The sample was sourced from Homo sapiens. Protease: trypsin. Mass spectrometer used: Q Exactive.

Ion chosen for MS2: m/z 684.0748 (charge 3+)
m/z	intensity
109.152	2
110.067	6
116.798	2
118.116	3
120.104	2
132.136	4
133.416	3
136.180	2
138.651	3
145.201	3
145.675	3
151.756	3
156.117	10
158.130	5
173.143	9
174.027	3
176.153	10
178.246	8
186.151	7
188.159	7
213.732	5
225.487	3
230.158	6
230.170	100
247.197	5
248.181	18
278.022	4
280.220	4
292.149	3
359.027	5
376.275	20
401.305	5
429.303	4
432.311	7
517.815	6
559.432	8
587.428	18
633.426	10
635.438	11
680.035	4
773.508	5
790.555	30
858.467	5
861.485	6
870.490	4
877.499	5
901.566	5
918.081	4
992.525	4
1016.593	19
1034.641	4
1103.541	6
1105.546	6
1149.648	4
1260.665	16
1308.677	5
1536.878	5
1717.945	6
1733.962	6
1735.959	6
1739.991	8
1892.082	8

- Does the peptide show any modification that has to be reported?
  Yes, record a TMT 6/10/11-plex tag on the N-terminus, a TMT 6/10/11-plex tag on K1, a TMT 6/10/11-plex tag on K8 and a TMT 6/10/11-plex tag on K9.

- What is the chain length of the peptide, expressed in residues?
  9 amino acid residues.

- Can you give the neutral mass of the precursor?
  A neutral mass of 2049.203 Da follows from (m/z − 1.00728) × 3.

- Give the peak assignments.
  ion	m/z
cleaved tag	230.170
y1+	376.275
y5++	517.815
a1+	559.432
b1+	587.428
b2+	773.508
y3+	790.555
b3+	901.566
b4+	1016.593
y6+	1149.648
b6+	1260.665

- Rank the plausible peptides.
  (+229.16)-K(+229.16)WQDEDGK(+229.16)K(+229.16)
Assignment confidence: 99%

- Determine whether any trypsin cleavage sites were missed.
  n = 2; after K1 and K8.

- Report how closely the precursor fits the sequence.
  The error is -0.2 ppm relative to the theoretical m/z of 684.0749.